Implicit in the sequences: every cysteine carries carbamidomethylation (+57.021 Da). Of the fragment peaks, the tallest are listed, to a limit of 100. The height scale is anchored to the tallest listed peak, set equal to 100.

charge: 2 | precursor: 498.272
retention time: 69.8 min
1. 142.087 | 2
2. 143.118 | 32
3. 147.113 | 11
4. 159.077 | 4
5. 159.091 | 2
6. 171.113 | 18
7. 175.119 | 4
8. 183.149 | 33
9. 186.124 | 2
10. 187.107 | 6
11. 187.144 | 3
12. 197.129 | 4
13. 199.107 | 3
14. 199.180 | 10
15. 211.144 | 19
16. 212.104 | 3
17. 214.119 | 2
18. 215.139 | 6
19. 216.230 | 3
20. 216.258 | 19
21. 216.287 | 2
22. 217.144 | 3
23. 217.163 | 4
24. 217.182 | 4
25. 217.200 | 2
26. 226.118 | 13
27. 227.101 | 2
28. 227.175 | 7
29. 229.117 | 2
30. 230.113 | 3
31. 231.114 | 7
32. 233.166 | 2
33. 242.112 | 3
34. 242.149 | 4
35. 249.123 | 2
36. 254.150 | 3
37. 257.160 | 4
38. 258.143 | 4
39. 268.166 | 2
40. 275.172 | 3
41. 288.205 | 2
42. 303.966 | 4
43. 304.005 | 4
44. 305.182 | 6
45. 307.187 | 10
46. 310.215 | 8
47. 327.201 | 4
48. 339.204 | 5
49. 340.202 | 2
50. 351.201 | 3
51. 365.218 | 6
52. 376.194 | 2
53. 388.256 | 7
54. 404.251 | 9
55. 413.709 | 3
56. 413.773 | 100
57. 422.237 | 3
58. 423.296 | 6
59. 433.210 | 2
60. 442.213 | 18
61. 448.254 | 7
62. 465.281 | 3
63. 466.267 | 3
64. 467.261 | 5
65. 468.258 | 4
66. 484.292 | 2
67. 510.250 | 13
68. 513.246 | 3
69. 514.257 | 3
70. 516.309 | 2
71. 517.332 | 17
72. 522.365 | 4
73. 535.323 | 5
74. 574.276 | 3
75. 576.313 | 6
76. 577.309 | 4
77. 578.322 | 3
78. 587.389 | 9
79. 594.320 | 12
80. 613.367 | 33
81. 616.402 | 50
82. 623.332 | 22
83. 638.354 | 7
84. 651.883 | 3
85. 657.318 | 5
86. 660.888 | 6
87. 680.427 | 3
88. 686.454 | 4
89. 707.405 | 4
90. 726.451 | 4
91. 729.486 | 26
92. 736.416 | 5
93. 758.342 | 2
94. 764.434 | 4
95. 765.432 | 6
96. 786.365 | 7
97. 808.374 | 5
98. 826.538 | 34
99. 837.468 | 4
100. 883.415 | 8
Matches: {"TGTILFMGR": 0.90}
Chemical formula: C44H74N12O12S; Calculated monoisotopic mass: 994.5270 Da; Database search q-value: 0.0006; Source protein: Serpin family I member 1 (SERPINI1, E1BCA5); Organism: Bos taurus; Measured neutral mass: 994.529 Da
Fragment ions: 159.077 = b2 | 175.119 = y1 | 242.112 = b3-H2O | 510.250 = y4 | 623.332 = y5 | 736.416 = y6 | 837.468 = y7
Further peaks fit a co-eluting peptide: AVPLVLVGTK/2 at m/z 498.83, with 147.113 = y1 | 171.113 = b2 | 268.166 = b3 | 305.182 = y3 | 404.251 = y4 | 517.332 = y5 | 616.402 = y6 | 729.486 = y7 | 826.538 = y8

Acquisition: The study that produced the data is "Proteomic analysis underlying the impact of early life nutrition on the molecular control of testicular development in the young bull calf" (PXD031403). Derived from Bos taurus. Experimental condition: material: testes parenchyma. The proteins had been digested by trypsin. Measured on Q Exactive (HCD).